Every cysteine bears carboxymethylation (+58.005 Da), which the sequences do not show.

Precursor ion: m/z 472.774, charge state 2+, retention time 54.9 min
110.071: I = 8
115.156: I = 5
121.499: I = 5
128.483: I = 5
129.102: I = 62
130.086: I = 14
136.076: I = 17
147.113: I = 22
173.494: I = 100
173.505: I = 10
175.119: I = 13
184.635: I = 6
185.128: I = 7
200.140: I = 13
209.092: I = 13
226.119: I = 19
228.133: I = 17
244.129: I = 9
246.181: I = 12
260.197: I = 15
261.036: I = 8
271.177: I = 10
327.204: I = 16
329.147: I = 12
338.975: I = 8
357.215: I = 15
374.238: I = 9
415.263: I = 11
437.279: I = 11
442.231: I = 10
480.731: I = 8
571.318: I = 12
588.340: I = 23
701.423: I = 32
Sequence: DKLDVNIK [99%]
Modified residues: none
Monoisotopic mass: 943.5338 Da
Cleavages seen: 6 of 7
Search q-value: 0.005
Taxon: Homo sapiens
Observed mass: 943.533 Da
Cleavage: one end was not made by the enzyme
Order not fixed by the main ion series: D4-V5
Explained peaks:
110.071: I = 8 [unknown]
115.156: I = 5 [unknown]
121.499: I = 5 [unknown]
128.483: I = 5 [unknown]
129.102: I = 62 [y1-H2O]
130.086: I = 14 [y1-NH3]
136.076: I = 17 [unknown]
147.113: I = 22 [y1]
173.494: I = 100 [unknown]
173.505: I = 10 [unknown]
175.119: I = 13 [unknown]
184.635: I = 6 [unknown]
185.128: I = 7 [unknown]
200.140: I = 13 [unknown]
209.092: I = 13 [unknown]
226.119: I = 19 [b2-H2O]
228.133: I = 17 [unknown]
244.129: I = 9 [b2]
246.181: I = 12 [unknown]
260.197: I = 15 [y2]
261.036: I = 8 [unknown]
271.177: I = 10 [unknown]
327.204: I = 16 [internal-VNI]
329.147: I = 12 [internal-DVN]
338.975: I = 8 [unknown]
357.215: I = 15 [b3]
374.238: I = 9 [y3]
415.263: I = 11 [y7(2+)]
437.279: I = 11 [unknown]
442.231: I = 10 [internal-LDVN]
480.731: I = 8 [unknown]
571.318: I = 12 [b5]
588.340: I = 23 [y5]
701.423: I = 32 [y6]

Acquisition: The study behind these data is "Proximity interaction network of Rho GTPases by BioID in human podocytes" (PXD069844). The sample was prepared from Homo sapiens. Sample conditions: material: immortalized podocytes, streptavidin pulldown. Peptides were produced with trypsin as the protease. Spectra from Orbitrap Fusion.